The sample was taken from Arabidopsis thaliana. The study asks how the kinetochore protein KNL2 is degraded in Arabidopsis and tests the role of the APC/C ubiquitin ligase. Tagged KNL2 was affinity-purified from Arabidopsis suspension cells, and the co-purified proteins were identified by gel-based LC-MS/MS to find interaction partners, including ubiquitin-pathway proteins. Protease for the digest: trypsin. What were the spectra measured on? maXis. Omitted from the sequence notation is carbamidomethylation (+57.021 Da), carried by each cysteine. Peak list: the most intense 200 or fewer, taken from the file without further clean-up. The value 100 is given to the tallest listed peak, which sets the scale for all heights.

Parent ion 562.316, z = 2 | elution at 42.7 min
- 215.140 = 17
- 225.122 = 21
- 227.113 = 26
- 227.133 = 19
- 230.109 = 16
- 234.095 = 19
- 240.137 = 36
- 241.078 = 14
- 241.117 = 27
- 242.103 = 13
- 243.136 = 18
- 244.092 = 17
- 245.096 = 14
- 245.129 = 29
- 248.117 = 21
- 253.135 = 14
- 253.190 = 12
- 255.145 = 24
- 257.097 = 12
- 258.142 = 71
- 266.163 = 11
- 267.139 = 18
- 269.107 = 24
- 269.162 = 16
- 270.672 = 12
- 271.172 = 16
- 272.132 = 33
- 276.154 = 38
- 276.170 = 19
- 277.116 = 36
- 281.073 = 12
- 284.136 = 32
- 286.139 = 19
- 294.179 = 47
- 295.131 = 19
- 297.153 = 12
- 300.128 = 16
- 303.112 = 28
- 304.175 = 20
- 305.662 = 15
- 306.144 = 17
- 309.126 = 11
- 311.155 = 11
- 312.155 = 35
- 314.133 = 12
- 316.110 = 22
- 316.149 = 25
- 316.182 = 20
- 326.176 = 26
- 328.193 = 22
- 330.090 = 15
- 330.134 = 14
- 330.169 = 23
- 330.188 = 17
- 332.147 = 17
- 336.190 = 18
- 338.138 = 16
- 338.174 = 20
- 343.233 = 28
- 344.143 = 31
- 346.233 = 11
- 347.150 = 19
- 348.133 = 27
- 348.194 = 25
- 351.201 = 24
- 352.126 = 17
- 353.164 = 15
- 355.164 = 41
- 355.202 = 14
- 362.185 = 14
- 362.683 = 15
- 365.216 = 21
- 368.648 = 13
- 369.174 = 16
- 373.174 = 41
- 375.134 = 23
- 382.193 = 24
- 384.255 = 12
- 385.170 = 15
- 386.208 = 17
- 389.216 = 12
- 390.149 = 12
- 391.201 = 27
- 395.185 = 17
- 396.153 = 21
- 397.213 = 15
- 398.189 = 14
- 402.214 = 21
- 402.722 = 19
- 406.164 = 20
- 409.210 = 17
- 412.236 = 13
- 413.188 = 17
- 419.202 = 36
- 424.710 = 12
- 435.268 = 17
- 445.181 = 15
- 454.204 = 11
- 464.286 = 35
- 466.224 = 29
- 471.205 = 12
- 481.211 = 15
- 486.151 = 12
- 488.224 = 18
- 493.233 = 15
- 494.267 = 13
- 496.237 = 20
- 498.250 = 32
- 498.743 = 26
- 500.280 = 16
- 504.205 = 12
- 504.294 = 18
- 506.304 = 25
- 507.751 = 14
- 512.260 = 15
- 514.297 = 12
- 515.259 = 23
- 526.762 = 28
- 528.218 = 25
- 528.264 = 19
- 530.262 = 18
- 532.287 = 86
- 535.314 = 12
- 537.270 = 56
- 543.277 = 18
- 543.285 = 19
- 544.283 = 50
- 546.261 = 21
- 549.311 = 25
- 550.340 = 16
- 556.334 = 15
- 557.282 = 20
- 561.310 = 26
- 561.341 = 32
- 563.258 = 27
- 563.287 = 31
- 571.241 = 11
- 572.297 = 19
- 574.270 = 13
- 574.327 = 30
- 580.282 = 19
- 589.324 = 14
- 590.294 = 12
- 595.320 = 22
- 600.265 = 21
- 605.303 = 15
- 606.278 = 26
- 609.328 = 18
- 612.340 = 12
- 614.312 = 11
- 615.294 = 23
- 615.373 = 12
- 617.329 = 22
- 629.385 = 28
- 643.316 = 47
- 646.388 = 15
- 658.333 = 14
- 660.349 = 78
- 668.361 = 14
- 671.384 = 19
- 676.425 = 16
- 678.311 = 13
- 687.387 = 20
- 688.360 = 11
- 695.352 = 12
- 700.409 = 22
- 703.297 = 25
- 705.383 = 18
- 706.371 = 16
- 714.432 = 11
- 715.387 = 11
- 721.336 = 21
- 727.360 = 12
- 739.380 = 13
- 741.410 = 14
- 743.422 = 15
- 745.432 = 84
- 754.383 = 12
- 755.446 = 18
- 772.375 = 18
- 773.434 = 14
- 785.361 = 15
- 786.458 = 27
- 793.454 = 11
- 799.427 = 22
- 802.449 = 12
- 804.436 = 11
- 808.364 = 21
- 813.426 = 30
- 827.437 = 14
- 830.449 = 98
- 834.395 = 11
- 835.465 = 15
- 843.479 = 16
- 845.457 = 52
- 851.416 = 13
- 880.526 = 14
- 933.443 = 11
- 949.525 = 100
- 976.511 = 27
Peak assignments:
- y2 +FK, 294.179
- y3 +G, 351.201
- y4 +L, 464.286
- b2 +RD, 272.132
- b3 +F, 419.202
- b4 +L, 532.287
- b5 +Q, 660.349
- b6 +L, 773.434
- b7 +G, 830.449
- y2-H2O, 276.170
- y7-NH3, 835.465
- b4-NH3, 515.259
- b5-NH3, 643.316
- b7-NH3, 813.426
- a4, 504.294
- a6, 745.432
- a7, 802.449
- int. FLQ, 389.216
Best hit: RDFLQLGFK
Assignment confidence: 0.99
Modifications: none
Calculated monoisotopic mass: 1122.6186 Da
Matched intensity: 16%
Measured neutral mass: 1122.617 Da